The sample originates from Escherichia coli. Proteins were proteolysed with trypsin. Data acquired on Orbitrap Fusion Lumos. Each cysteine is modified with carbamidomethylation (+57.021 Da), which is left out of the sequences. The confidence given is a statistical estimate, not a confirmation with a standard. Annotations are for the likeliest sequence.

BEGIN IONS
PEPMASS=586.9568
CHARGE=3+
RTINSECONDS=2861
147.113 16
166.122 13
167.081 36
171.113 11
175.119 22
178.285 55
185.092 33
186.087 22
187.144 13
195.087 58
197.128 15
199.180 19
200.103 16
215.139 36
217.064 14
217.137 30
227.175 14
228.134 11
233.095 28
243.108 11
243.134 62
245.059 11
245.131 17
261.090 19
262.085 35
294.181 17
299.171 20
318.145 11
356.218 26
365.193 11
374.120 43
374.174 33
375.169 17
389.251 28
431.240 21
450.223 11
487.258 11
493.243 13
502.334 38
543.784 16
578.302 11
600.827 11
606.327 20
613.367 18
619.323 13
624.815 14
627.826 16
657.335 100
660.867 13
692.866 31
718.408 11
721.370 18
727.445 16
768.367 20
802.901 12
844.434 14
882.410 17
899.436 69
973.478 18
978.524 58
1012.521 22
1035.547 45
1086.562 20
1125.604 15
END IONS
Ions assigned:
* 147.113 = y1 +K
* 294.181 = y2 +F
* 431.240 = y3 +H
* 657.335 = y5 +PE
* 899.436 = y7 +NQ
* 450.223 = y7++
* 1012.521 = y8 +I
* 1125.604 = y9 +L
* 627.826 = y10++ +E
* 261.090 = b2 +EM
* 768.367 = y6-NH3
* 882.410 = y7-NH3
* 374.120 = b3-H2O
* 233.095 = a2
* 356.218 = int. LEL
* 374.174 = int. MLE
* 487.258 = int. MLEL
Call: EMMLELINQPEHFK [near certain, 99%]
Modifications: none
Molecular formula: C78H123N19O23S2
Mass error: +0.3 ppm
Share of listed intensity explained: 32%
Bonds covered: 9 of 13
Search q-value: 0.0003
Protein match: Ribosomal protein uL16 3-hydroxylase (roxA, P27431)
Residues: 252-265